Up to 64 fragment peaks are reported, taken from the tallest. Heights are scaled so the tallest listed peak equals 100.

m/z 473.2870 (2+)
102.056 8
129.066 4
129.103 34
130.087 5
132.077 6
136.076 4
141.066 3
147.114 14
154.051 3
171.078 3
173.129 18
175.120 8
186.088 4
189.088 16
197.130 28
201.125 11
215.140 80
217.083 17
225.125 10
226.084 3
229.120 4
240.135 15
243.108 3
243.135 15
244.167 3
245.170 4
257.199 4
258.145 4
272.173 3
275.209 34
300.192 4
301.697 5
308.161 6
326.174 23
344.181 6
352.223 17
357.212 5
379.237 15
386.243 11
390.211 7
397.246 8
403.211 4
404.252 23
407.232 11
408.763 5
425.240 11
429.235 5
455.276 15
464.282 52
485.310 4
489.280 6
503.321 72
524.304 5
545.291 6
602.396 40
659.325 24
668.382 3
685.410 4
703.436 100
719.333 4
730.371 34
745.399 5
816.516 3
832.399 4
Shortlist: {"ELTVVEKK": "99%"}
Modified residues: none; Calculated mass: 944.5542 Da; Explained intensity: 71%; Source protein: Valine--tRNA ligase (valS, A0A4P6HFE9); Residues: 836-843; Precursor neutral mass: 944.559 Da
Labelled peaks: 102.056 is a1, 129.103 is y1-H2O, 130.087 is y1-NH3, 147.114 is y1, 173.129 is internal-TV-CO, 201.125 is internal-TV, 215.140 is a2, 225.125 is b2-H2O, 229.120 is internal-VE, 240.135 is internal-EK-H2O, 243.135 is b2, 257.199 is y2-H2O, 258.145 is internal-EK, 275.209 is y2, 300.192 is internal-TVV, 301.697 is y5++, 326.174 is b3-H2O, 344.181 is b3, 352.223 is y6++, 357.212 is internal-VEK, 386.243 is y3-H2O, 404.252 is y3, 408.763 is y7++, 425.240 is b4-H2O, 429.235 is internal-TVVE, 464.282 is prec-H2O++, 485.310 is y4-H2O, 503.321 is y4, 524.304 is b5-H2O, 602.396 is y5, 703.436 is y6, 816.516 is y7

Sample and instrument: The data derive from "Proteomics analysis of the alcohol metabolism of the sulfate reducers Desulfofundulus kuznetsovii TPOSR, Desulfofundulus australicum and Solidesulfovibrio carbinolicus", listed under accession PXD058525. The sample: material: cells; genotype: wild type; treatment: electron donor: methanol; dose: 20 mM; medium: sulfate basal medium with cobalt and vitamin B12; time: mid-exponential phase. Enzymatic digestion was performed using trypsin. Spectra were acquired by HCD fragmentation; the instrument was Orbitrap Exploris 480.